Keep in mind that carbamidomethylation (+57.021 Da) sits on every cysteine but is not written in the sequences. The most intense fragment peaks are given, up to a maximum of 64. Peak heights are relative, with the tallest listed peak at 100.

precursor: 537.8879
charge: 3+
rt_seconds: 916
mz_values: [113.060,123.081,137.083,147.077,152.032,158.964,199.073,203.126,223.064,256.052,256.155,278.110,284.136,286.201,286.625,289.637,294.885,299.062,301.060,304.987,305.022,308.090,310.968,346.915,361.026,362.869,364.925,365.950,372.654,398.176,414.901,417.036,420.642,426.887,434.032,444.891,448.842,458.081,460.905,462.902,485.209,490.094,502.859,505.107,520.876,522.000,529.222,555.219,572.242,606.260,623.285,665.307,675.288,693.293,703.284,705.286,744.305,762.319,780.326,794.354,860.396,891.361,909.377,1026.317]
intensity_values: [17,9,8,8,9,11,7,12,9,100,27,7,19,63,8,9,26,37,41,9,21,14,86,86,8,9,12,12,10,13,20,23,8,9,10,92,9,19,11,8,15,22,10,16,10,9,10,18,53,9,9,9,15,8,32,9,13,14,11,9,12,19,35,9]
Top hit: DPAHGGASSEMSSNHQ
Posterior probability: 99%
PTMs: none
Molecular formula: C62H94N22O27S
Calculated mass: 1610.6379 Da
Bonds covered: 9 of 15
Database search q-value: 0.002
Protein's organism: Mus musculus
Order taken from the database: D1-A7
Labelled peaks:
572.242: y5
909.377: b10
703.284: y6
891.361: b10-H2O
284.136: y2
555.219: y5-NH3
675.288: b8-H2O
485.209: y4
762.319: b9-H2O
398.176: y3
780.326: b9
606.260: b7
286.625: y5 2+
693.293: b8
147.077: y1
278.110: y5-NH3 2+

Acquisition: Species: Mus musculus. Sample conditions: material: cerebrospinal fluid; extract: ENRICH-iST bead enrichment. Protein cleavage by trypsin. The experiment used Q Exactive as its mass spectrometer.